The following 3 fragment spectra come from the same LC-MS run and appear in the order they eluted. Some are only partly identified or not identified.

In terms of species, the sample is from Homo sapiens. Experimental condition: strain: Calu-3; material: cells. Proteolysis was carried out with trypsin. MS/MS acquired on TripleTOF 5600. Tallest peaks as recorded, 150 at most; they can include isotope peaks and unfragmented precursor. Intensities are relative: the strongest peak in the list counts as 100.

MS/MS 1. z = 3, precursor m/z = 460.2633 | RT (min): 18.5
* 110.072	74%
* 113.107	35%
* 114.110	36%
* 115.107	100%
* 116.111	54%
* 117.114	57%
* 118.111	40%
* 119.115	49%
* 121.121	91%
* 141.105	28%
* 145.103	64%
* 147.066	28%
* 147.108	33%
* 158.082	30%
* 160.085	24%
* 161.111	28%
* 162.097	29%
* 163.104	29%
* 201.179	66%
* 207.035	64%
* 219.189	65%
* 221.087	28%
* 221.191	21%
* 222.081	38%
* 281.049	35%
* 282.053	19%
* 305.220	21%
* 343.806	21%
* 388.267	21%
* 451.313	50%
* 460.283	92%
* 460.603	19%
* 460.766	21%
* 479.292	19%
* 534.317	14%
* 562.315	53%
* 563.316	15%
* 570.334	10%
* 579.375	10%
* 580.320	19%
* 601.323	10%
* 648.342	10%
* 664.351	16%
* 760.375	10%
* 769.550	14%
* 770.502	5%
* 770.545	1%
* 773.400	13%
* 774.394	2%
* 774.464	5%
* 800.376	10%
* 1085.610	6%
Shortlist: unknown

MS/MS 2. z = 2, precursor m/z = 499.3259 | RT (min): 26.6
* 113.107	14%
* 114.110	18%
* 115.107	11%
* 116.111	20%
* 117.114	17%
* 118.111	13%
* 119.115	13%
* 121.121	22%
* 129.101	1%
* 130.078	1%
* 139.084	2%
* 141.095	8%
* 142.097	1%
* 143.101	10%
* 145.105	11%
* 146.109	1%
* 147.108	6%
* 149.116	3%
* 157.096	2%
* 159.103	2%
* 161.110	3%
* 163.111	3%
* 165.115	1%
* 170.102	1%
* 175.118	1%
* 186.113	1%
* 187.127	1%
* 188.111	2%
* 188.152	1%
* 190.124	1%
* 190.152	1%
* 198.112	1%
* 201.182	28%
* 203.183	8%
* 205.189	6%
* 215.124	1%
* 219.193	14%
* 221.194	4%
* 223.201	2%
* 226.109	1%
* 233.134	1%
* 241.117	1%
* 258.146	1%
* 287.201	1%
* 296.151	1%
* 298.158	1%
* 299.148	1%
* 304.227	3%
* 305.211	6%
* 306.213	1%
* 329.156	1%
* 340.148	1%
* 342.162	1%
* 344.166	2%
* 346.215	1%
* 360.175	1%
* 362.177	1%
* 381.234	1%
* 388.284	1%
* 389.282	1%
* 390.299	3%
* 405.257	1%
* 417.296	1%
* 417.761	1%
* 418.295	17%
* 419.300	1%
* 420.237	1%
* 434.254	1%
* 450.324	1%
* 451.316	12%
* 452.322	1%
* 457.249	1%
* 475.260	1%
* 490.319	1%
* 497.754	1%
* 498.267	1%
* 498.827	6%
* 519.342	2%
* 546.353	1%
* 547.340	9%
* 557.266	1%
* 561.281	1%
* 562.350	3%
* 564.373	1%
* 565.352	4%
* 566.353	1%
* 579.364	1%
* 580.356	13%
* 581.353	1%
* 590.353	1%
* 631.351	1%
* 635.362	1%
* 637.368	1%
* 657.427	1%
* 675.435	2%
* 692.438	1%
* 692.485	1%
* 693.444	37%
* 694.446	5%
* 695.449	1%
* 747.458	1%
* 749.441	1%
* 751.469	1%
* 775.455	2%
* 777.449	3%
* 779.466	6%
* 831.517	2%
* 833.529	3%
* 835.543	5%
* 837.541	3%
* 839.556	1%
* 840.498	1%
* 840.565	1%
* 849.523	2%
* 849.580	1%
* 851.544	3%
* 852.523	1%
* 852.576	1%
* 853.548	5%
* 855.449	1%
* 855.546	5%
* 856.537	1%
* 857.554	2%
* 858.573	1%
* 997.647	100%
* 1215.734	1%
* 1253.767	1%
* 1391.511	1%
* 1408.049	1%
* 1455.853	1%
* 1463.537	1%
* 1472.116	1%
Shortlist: no confident match

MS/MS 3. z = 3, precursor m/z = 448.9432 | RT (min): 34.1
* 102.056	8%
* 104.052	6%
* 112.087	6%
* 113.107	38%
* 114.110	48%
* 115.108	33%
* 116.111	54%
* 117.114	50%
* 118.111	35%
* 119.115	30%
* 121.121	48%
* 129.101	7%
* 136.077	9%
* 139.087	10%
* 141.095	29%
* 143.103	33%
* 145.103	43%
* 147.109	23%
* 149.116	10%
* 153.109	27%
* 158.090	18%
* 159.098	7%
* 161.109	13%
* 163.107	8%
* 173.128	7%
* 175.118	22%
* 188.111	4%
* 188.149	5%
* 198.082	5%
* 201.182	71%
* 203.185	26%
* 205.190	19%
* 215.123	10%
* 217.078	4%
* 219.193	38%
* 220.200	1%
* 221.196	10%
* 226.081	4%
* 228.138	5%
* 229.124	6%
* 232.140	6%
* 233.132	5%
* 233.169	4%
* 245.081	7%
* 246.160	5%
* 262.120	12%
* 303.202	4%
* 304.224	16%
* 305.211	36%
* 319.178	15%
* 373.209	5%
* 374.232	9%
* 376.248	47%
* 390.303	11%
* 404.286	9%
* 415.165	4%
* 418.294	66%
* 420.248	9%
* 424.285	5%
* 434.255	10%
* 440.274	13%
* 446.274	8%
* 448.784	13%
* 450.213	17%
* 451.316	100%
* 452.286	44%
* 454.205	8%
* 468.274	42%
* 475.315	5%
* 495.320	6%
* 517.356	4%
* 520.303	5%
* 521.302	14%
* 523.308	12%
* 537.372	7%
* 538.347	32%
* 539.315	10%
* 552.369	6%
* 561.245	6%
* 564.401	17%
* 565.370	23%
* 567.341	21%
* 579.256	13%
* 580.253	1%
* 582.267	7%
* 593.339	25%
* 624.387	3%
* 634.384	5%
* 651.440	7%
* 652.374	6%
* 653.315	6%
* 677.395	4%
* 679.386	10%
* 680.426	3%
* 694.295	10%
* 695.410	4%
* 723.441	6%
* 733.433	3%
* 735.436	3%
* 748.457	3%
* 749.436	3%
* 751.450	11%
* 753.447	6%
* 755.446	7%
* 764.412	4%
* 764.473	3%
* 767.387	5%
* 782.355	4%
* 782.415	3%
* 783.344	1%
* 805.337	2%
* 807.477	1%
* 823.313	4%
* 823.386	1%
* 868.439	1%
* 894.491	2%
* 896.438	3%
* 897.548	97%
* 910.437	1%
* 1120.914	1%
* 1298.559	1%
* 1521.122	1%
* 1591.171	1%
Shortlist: unassigned